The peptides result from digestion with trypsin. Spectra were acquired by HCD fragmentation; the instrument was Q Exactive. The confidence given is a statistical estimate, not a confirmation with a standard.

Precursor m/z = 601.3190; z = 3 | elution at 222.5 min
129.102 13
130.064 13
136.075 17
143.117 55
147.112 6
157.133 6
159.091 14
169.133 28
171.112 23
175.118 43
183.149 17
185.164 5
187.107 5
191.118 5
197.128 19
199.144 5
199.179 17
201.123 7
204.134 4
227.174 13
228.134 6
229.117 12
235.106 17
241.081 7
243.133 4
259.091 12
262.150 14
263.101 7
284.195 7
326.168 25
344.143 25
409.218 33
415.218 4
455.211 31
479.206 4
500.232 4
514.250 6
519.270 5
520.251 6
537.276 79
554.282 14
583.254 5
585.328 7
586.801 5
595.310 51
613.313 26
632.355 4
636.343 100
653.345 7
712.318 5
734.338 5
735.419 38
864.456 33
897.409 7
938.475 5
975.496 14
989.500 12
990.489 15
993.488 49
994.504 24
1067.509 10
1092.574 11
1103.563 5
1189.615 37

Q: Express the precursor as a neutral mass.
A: The m/z less the proton mass (1.00728), all multiplied by 3, is 1800.935 Da.

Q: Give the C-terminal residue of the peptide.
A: R, arginine.

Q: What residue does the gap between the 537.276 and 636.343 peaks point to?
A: A residue mass of 99.068, that of valine (V), matches the observed gap of 99.067.

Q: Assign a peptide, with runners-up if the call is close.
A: GLIDDVPVEEVVQFSR (0.90)

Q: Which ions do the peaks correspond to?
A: [(175.118, "y1+"), (262.150, "y2+"), (409.218, "y3+"), (537.276, "y4+"), (636.343, "y5+"), (735.419, "y6+"), (864.456, "y7+"), (993.488, "y8+"), (1092.574, "y9+"), (1189.615, "y10+"), (595.310, "y10++"), (171.112, "b2+"), (284.195, "b3+"), (514.250, "b5+"), (613.313, "b6+"), (938.475, "b9+"), (1067.509, "b10+"), (519.270, "y4-H2O+"), (520.251, "y4-NH3+"), (975.496, "y8-H2O+"), (586.801, "y10-NH3++"), (143.117, "a2+"), (169.133, "internal-VP-CO"), (197.128, "internal-VP"), (199.144, "internal-VV"), (199.179, "internal-LI-CO"), (201.123, "internal-ID-CO"), (227.174, "internal-LI"), (228.134, "internal-VQ"), (229.117, "internal-ID"), (235.106, "internal-FS"), (241.081, "internal-EE-H2O"), (259.091, "internal-EE"), (326.168, "internal-PVE"), (344.143, "internal-IDD"), (455.211, "internal-PVEE"), (554.282, "internal-PVEEV"), (653.345, "internal-PVEEVV")]

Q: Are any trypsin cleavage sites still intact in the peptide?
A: It has none.

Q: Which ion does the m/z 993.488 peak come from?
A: Peak m/z 993.488 -> y8+: the last 8 residues (EEVVQFSR), charge 1+.

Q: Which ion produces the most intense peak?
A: mz=636.343; ion=y5+; description=the last 5 residues (VQFSR), charge 1+